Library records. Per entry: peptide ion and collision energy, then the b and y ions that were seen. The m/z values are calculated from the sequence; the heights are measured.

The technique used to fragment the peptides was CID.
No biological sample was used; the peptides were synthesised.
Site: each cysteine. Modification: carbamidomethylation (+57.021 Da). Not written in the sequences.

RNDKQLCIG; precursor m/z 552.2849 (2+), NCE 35
514.273; 999 = b4
458.227; 859 = b7(2+)
755.416; 683 = b6
386.178; 473 = b3
642.332; 350 = b5
349.154; 175 = y3
378.212; 105 = b6(2+)
718.392; 105 = y6
257.640; 70 = b4(2+)
915.447; 70 = b7
271.151; 53 = b2
462.238; 53 = y4
189.123; 35 = y2
321.670; 35 = b5(2+)
590.297; 35 = y5
833.419; 18 = y7

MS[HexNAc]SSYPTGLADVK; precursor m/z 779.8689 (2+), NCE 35
800.451; 999 = y8
1137.579; 180 = y11
963.515; 150 = y9
759.287; 90 = b5
1313.557; 80 = b11
432.245; 70 = y4
569.293; 70 = y11(2+)
246.181; 50 = y2
1050.547; 50 = y10
361.208; 40 = y3
602.351; 40 = y6
596.223; 30 = b4
703.398; 30 = y7
714.349; 30 = y12(2+)
422.159; 20 = b2
509.191; 20 = b3
545.329; 20 = y5
957.387; 20 = b7
1014.408; 10 = b8
1127.493; 10 = b9
1198.530; 10 = b10

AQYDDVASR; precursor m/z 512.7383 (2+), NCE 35
825.374; 999 = y7
200.103; 270 = b2
662.310; 200 = y6
333.188; 90 = y3
363.166; 80 = b3
262.151; 50 = y2
547.283; 50 = y5
432.257; 40 = y4
692.289; 40 = b6
477.220; 30 = y8(2+)
478.193; 30 = b4
763.326; 30 = b7
593.220; 20 = b5
413.190; 10 = y7(2+)

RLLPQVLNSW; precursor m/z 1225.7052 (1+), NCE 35
1021.615; 999 = b9
843.436; 749 = y7
934.583; 689 = b8
820.540; 529 = b7
956.520; 450 = y8
608.388; 320 = b5
707.456; 230 = b6
383.277; 150 = b3
480.329; 70 = b4
618.325; 70 = y5
1069.604; 60 = y9
519.256; 50 = y4
746.383; 20 = y6

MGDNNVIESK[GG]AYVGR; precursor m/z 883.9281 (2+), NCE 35
1136.606; 999 = y9
1023.522; 719 = y8
894.479; 519 = y7
494.272; 320 = y4
565.309; 310 = y5
1535.716; 270 = b13
807.447; 190 = y6
631.250; 160 = b6
1273.584; 160 = b11
331.209; 150 = y3
1235.674; 150 = y10
732.384; 120 = y12(2+)
1202.547; 120 = b10
744.334; 110 = b7
818.408; 100 = y14(2+)
1436.647; 100 = b12
789.897; 70 = y13(2+)
873.377; 50 = b8
1349.717; 50 = y11
532.182; 40 = b5
796.872; 40 = b14(2+)
568.807; 30 = y9(2+)
637.296; 30 = b11(2+)
675.362; 30 = y11(2+)
960.409; 30 = b9
418.139; 20 = b4
512.265; 20 = y8(2+)
768.362; 20 = b13(2+)
1592.737; 20 = b14
304.096; 10 = b3
618.341; 10 = y10(2+)

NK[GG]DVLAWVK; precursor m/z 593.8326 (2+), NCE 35
536.811; 999 = y8(2+)
830.477; 609 = y7
571.283; 500 = b4
616.382; 360 = y5
503.298; 300 = y4
357.188; 280 = b2
1040.552; 250 = b8
715.450; 230 = y6
432.261; 220 = y3
684.367; 210 = b5
755.405; 150 = b6
941.484; 120 = b7
246.181; 100 = y2
358.229; 100 = y6(2+)
472.215; 90 = b3
471.246; 70 = b7(2+)
520.780; 50 = b8(2+)
286.145; 40 = b4(2+)
342.687; 40 = b5(2+)
415.742; 20 = y7(2+)
1072.615; 20 = y8
252.152; 10 = y4(2+)
378.206; 10 = b6(2+)

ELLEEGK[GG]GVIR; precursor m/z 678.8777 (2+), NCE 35
557.814; 999 = y9(2+)
743.452; 999 = y6
872.495; 869 = y7
444.293; 789 = y4
1001.537; 659 = y8
288.203; 290 = y2
243.134; 270 = b2
614.303; 270 = b5
913.463; 190 = b7
1114.621; 170 = y9
501.272; 160 = y8(2+)
686.431; 160 = y5
1182.636; 160 = b10
372.230; 150 = y6(2+)
1069.552; 120 = b9
387.271; 90 = y3
356.218; 80 = b3
485.261; 80 = b4
436.751; 50 = y7(2+)
671.325; 50 = b6
457.235; 30 = b7(2+)
970.484; 30 = b8
343.719; 10 = y5(2+)

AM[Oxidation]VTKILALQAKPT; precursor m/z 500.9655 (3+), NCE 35
641.908; 999 = y12(2+)
642.889; 649 = b12(2+)
544.309; 549 = y5
416.250; 390 = y4
844.496; 330 = b8
217.118; 280 = y2
543.323; 250 = b10(2+)
592.374; 230 = y11(2+)
329.200; 220 = y6(2+)
479.294; 220 = b9(2+)
657.393; 180 = y6
422.752; 160 = b8(2+)
578.842; 160 = b11(2+)
728.430; 160 = y7
219.080; 120 = b2
477.803; 120 = y9(2+)
387.233; 110 = b7(2+)
773.459; 110 = b7
957.580; 100 = b9
345.213; 90 = y3
660.375; 90 = b6
272.658; 60 = y5(2+)
318.148; 60 = b3
364.719; 50 = y7(2+)
1156.676; 50 = b11
547.291; 40 = b5
419.196; 30 = b4
421.261; 30 = y8(2+)
1085.639; 30 = b10
330.691; 20 = b6(2+)
541.850; 20 = y10(2+)
691.415; 20 = b13(2+)
715.426; 20 = y13(2+)
841.514; 20 = y8

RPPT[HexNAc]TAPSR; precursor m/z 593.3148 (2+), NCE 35
1029.521; 999 = y8
414.217; 340 = b6(2+)
1011.511; 320 = b8
462.743; 210 = b7(2+)
515.264; 190 = y8(2+)
827.426; 170 = b6
932.468; 160 = y7
175.119; 70 = y1
430.241; 70 = y4
359.204; 60 = y3
531.289; 60 = y5
924.479; 50 = b7
254.161; 40 = b2
756.389; 40 = b5
655.341; 20 = b4
835.416; 20 = y6

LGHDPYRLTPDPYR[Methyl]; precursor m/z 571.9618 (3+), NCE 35
646.343; 999 = y10(2+)
449.251; 900 = y3
527.277; 850 = b9(2+)
633.317; 675 = b11(2+)
703.857; 625 = y11(2+)
661.330; 450 = y5
423.199; 325 = b4
308.172; 125 = b3
331.169; 100 = y5(2+)
772.386; 100 = y12(2+)
800.897; 75 = y13(2+)
1053.548; 75 = b9
420.212; 50 = b7(2+)
476.754; 50 = b8(2+)
564.278; 50 = y4
763.375; 50 = b13(2+)
189.135; 25 = y1
520.251; 25 = b5
762.378; 25 = y6
952.500; 25 = b8

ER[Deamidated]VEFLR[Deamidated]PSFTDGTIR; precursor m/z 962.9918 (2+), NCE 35
993.500; 999 = y9
932.484; 250 = b7
1150.585; 170 = y10
775.398; 100 = b6
662.347; 60 = y6
1263.637; 60 = b10
497.254; 40 = y9(2+)
1410.738; 40 = y12
446.272; 30 = y4
1539.780; 30 = y13
740.359; 20 = b12(2+)
898.471; 20 = y15(2+)
1638.849; 20 = y14
515.246; 10 = b4
561.299; 10 = y5
809.415; 10 = y7
896.447; 10 = y8

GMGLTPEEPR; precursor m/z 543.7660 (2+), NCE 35
627.310; 999 = y5
728.357; 669 = y6
460.222; 430 = b5
359.175; 190 = b4
898.463; 140 = y8
272.172; 110 = y2
246.091; 80 = b3
815.360; 80 = b8
449.735; 70 = y8(2+)
515.255; 70 = y9(2+)
314.158; 50 = y5(2+)
189.069; 30 = b2
364.682; 30 = y6(2+)
401.214; 30 = y3
841.441; 30 = y7
530.257; 20 = y4
421.224; 10 = y7(2+)
686.318; 10 = b7